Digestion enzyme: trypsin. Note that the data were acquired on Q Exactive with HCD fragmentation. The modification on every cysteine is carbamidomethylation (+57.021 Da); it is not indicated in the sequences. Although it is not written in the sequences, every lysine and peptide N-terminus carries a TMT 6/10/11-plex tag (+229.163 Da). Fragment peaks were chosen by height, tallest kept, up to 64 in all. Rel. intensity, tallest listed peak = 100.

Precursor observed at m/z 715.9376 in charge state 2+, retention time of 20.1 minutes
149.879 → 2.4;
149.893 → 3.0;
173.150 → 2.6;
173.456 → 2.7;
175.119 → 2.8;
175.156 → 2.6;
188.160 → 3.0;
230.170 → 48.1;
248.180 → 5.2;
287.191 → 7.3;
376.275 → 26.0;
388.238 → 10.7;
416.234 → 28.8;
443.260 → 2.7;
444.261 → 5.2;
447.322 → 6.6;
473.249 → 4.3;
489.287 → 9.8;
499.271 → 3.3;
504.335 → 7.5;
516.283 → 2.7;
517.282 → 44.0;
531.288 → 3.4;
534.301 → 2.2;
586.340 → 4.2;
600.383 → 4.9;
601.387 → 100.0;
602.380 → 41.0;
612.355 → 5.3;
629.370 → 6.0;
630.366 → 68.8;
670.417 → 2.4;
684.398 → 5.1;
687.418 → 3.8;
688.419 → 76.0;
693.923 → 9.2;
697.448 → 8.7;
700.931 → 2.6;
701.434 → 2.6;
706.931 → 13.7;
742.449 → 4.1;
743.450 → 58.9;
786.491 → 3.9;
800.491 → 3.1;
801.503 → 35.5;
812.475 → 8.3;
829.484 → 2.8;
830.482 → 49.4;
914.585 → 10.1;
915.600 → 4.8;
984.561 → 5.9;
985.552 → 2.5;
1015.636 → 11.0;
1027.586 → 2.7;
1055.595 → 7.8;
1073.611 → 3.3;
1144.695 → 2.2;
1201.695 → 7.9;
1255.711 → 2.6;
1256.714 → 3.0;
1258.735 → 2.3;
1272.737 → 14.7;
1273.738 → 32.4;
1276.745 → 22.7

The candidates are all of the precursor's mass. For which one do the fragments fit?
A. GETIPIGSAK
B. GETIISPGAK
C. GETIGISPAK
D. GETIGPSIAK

B

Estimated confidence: very strong, 99%
Marked peaks: 376.275 (y1); 504.335 (y3); 601.387 (y4); 688.419 (y5); 801.503 (y6); 914.585 (y7); 1015.636 (y8); 287.191 (b1); 416.234 (b2); 517.282 (b3); 630.366 (b4); 743.450 (b5); 830.482 (b6); 984.561 (b8); 1055.595 (b9); 499.271 (b3-H2O); 612.355 (b4-H2O); 812.475 (b6-H2O); 388.238 (a2); 489.287 (a3); 706.931 (p-H2O++); 230.170 (intact tag)